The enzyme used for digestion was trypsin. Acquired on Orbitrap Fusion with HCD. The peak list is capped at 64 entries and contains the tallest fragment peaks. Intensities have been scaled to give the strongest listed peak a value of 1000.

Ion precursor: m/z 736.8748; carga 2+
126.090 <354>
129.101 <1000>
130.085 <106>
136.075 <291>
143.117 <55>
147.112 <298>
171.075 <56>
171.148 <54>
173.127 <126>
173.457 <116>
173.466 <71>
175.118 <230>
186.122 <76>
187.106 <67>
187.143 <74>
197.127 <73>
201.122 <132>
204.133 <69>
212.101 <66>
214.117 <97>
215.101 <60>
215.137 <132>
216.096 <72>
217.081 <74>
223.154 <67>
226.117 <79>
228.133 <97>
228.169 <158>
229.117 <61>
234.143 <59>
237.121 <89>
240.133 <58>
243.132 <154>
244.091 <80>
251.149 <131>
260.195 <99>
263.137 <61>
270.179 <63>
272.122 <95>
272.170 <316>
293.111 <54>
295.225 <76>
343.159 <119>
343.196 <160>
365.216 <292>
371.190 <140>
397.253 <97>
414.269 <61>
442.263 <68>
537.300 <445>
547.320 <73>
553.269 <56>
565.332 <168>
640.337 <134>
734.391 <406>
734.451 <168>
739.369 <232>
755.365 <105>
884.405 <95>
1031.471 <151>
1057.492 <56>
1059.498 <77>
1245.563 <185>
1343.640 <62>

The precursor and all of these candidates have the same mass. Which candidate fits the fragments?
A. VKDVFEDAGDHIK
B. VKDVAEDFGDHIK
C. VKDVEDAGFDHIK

Answer A: VKDVFEDAGDHIK.

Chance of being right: 0.99
Marked peaks:
- y1, 147.112
- y2, 260.195
- y3, 397.253
- y6, 640.337
- y7, 755.365
- y8, 884.405
- y9, 1031.471
- y11, 1245.563
- b2, 228.169
- b3, 343.196
- b4, 442.263
- y1-H2O, 129.101
- y1-NH3, 130.085
- a4, 414.269